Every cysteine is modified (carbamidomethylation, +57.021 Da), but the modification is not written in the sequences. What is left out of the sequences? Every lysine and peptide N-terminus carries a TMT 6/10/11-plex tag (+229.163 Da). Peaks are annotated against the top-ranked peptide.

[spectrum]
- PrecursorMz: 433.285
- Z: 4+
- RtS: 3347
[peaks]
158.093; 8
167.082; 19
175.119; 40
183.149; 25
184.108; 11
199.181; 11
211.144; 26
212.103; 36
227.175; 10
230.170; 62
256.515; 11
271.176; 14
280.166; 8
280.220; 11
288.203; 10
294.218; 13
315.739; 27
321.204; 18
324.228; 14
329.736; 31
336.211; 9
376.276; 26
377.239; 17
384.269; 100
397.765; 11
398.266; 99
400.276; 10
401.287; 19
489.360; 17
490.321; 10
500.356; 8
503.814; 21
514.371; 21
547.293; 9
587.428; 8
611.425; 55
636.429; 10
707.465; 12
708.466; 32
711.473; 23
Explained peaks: 175.119 is y_1, 288.203 is y_2, 401.287 is y_3, 514.371 is y_4, 611.425 is y_5, 587.428 is b_1, 294.218 is b_1^2, 329.736 is b_2^2, 398.266 is b_3^2, 503.814 is b_5^2, 336.211 is b_5^3, 158.093 is y_1-17, 271.176 is y_2-17, 324.228 is internal LPI, 230.170 is tag ion
Best match: KAHPNLPILIR (prob. 99%)
PTMs: only the fixed ones
Formula: C75[13C]8H142N20[15N]2O17
Theoretical neutral mass: 1729.1132 Da
Matched intensity: 46%
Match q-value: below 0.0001
Protein: NADH dehydrogenase [ubiquinone] 1 alpha subcomplex subunit 2 (Ndufa2, Q9CQ75)
Measured neutral mass: 1729.111 Da

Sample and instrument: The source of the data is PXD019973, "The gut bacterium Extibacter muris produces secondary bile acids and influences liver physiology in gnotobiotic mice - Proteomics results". The sample is from Mus musculus. The sample: material: liver. The peptides come from proteins digested with trypsin. The measurements were made on Q Exactive HF.